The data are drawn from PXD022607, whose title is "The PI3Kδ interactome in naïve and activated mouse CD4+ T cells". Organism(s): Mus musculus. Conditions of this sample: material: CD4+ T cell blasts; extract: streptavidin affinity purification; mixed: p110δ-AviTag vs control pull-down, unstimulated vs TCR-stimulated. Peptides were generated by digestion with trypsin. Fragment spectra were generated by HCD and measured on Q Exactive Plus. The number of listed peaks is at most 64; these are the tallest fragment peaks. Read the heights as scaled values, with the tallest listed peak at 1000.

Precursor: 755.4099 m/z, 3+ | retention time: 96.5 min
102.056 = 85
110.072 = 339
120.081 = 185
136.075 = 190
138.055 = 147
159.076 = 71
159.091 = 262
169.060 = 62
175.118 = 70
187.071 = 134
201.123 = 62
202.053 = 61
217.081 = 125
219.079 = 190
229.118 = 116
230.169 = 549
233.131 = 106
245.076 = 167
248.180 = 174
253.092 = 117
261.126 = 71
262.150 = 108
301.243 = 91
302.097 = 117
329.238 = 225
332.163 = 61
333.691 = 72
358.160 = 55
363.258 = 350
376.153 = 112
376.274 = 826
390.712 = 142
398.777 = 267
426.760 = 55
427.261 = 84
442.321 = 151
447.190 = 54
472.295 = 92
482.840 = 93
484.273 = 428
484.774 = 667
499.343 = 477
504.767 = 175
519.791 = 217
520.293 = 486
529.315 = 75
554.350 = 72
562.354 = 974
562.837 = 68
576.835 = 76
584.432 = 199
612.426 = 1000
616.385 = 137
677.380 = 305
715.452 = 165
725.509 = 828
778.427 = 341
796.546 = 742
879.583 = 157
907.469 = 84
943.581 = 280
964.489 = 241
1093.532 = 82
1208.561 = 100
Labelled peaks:
376.27	y1+ +K(tmt)
562.35	y2+ +W
677.38	y3+ +D
778.43	y4+ +T
907.47	y5+ +E
964.49	y6+ +G
1093.53	y7+ +E
1208.56	y8+ +D
329.24	b1+ +(tmt)-V
442.32	b2+ +L
499.34	b3+ +G
612.43	b4+ +I
725.51	b5+ +L
796.55	b6+ +A
943.58	b7+ +M(ox)
879.58	b7-CH4SO+
301.24	a1+
584.43	a4+
159.08	EG-CO internal
169.06	EG-H2O internal
187.07	EG internal
201.12	ID-CO internal
217.08	TD internal
219.08	AM(ox) internal
229.12	ID internal
233.13	M(ox)I-CO internal
245.08	DE internal
261.13	M(ox)I internal
302.10	DEG internal
332.16	LAM(ox) internal
358.16	IDE internal
376.15	M(ox)ID internal
447.19	AM(ox)ID internal
102.06	imm(E)
159.09	imm(W)
230.17	intact tag
ID: (tmt)-VLGILAM(ox)IDEGETDWK(tmt)
Reliability: 0.99
PTMs: a TMT 6/10/11-plex tag on the N-terminus, oxidation on M7 and a TMT 6/10/11-plex tag on K16
Chemical formula: C96[13C]8H168N20[15N]2O31S
Share of listed intensity explained: 65%
Cleavages seen: 15 of 15
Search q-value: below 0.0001
Protein match: Inorganic pyrophosphatase (Ppa1, Q9D819)
Position in protein: 140-155